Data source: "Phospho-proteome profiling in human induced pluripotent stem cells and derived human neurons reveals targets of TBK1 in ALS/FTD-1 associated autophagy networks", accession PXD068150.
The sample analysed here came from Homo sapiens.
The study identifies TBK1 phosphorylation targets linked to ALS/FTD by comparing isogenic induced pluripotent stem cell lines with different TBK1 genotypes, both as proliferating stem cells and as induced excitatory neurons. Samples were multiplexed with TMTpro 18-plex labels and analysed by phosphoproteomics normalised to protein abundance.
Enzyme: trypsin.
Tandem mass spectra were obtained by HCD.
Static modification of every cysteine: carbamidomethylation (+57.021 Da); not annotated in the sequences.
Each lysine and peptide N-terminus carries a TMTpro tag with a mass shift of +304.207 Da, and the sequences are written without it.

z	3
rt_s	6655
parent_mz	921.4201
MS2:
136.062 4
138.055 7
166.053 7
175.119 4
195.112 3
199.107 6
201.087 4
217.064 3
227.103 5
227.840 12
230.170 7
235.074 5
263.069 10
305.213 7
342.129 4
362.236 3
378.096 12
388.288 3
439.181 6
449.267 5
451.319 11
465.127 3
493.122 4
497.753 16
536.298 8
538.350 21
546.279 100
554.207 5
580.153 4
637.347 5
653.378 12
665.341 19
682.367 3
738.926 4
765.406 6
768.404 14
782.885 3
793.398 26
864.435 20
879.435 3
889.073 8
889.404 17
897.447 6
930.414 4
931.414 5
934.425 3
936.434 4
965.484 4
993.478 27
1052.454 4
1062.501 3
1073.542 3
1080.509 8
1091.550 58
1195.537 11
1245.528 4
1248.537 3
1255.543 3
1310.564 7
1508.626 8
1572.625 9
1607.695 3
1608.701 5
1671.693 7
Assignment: GSSEQAESDN(+0.98)M(+15.99)DVPPEDDSK - firm
Monoisotopic mass: 2761.2369 Da
Mass error: +0.6 ppm
Explained intensity: 81%
Bond coverage: 18 of 19
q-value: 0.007
Source protein: Interleukin enhancer-binding factor 3 (ILF3, Q12906)
Location: 55-74
Precursor neutral mass: 2761.238 Da
Order not shown by the fragments: M11-D12
Fragment ions: 195.112 = PP internal, 199.107 = PE-CO internal, 201.087 = AE internal, 227.103 = PE internal, 235.074 = N(+0.98)M(+15.99)-CO internal, 263.069 = N(+0.98)M(+15.99) internal, 305.213 = cleaved tag, 342.129 = PED internal, 362.236 = b1, 378.096 = DN(+0.98)M(+15.99) internal, 439.181 = PPED internal, 449.267 = b2, 451.319 = y1, 465.127 = SDN(+0.98)M(+15.99) internal, 493.122 = DN(+0.98)M(+15.99)D internal, 497.753 = y6^2, 536.298 = b3, 538.350 = y2, 546.279 = y7^2, 554.207 = PPEDD internal, 637.347 = a4, 653.378 = y3, 665.341 = b4, 765.406 = a5, 768.404 = y4, 793.398 = b5, 864.435 = b6, 879.435 = y5-H2O, 897.447 = y5, 965.484 = a7, 993.478 = b7, 1062.501 = b8-H2O, 1073.542 = y7-H2O, 1080.509 = b8, 1091.550 = y7, 1195.537 = b9, 1310.564 = b10, 1508.626 = b12-CH4SO, 1572.625 = b12, 1607.695 = b13-CH4SO, 1608.701 = b13-CH4SO isotope, 1671.693 = b13